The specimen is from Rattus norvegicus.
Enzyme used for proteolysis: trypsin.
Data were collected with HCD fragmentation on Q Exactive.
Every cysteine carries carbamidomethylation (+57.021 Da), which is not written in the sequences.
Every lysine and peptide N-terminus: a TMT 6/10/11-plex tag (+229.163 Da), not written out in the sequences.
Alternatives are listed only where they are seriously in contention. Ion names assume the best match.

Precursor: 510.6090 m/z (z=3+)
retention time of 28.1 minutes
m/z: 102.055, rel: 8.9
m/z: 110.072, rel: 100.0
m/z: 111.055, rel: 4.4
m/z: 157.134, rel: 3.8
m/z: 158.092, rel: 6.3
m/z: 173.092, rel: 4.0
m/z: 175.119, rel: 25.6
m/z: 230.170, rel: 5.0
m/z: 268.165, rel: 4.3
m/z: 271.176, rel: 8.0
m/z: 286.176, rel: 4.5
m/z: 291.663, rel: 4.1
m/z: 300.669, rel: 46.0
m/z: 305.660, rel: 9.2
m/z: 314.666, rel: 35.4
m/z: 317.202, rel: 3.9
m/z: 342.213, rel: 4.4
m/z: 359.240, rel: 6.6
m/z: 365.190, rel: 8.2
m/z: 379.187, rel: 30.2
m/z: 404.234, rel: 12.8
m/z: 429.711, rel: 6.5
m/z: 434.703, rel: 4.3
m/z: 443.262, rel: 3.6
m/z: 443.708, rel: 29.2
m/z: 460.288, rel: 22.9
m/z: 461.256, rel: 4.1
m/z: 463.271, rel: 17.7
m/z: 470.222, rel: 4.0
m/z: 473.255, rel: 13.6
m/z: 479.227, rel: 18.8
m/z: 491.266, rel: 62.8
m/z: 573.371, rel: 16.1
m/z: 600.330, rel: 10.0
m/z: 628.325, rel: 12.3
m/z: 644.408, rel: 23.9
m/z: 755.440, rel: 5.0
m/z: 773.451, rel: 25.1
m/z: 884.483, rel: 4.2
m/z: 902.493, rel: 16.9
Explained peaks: imm E = 102.055 | imm H = 110.072 | y1-NH3+ = 158.092 | internal TA = 173.092 | y1+ = 175.119 | cleaved tag = 230.170 | internal AIT-H2O = 268.165 | y2-NH3+ = 271.176 | internal AIT = 286.176 | b4-H2O++ = 305.660 | b4++ = 314.666 | b1+ = 317.202 | y3-NH3+ = 342.213 | y3+ = 359.240 | b5++ = 379.187 | b2+ = 404.234 | b6-H2O++ = 434.703 | y4-NH3+ = 443.262 | b6++ = 443.708 | y4+ = 460.288 | a3+ = 463.271 | b7-H2O++ = 470.222 | b3-H2O+ = 473.255 | b7++ = 479.227 | b3+ = 491.266 | y5+ = 573.371 | a4+ = 600.330 | b4+ = 628.325 | y6+ = 644.408 | y7-H2O+ = 755.440 | y7+ = 773.451 | y8-H2O+ = 884.483 | y8+ = 902.493
Candidate: SSSHEEAITALR
Chance of being right: 0.99
Chemical formula: C61[13C]4H109N18[15N]O23 | Share of listed intensity explained: 88% | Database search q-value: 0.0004 | Source protein: InaD-like protein (Patj, F1MAD2) | Order taken from the database: A10-L11